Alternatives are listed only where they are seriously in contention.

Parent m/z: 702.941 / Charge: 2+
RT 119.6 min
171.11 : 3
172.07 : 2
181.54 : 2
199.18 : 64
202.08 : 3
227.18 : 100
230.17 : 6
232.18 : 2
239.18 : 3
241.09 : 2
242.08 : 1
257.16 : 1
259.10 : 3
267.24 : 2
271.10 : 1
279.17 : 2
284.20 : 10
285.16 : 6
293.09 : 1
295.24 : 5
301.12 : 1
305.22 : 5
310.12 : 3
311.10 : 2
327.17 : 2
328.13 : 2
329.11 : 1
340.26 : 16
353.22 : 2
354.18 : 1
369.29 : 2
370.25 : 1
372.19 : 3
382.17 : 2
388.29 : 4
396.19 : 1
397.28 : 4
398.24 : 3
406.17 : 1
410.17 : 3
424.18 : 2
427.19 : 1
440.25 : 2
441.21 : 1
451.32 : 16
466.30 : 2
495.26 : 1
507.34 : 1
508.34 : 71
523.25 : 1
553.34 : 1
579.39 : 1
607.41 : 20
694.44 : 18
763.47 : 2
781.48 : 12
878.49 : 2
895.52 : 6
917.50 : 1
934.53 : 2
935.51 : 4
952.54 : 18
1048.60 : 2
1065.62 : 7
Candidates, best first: {"ILIIGNSSVGK[TMTpro]": 0.55, "LLIIGNSSVGK[TMTpro]": 0.20, "LLLIGNSSVGK[TMTpro]": 0.20}
Leucine and isoleucine cannot be told apart here.
Observed mass: 1403.867 Da
Labelled peaks (top candidate):
171.11	int IG
172.07	int GN
199.18	a2
202.08	int NS
227.18	b2
241.09	int GNS-H2O
259.10	int GNS
284.20	int IIG
285.16	int IGN
305.22	whole tag
340.26	b3
372.19	int IGNS
397.28	int LIIG
398.24	int IIGN
451.32	y1
508.34	y2
607.41	y3
694.44	y4
763.47	y5-H2O
781.48	y5
878.49	y6-NH3
895.52	y6
934.53	y7-H2O
935.51	y7-NH3
952.54	y7
1048.60	y8-NH3
1065.62	y8

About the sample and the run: Source organism: Mus musculus. The sample: strain: Ts65Dn x B6C3F1 offspring; material: cerebral cortex synaptic fraction; extract: Triton-insoluble synaptic fraction. Proteolytic enzyme: trypsin. MS instrument: Orbitrap Fusion.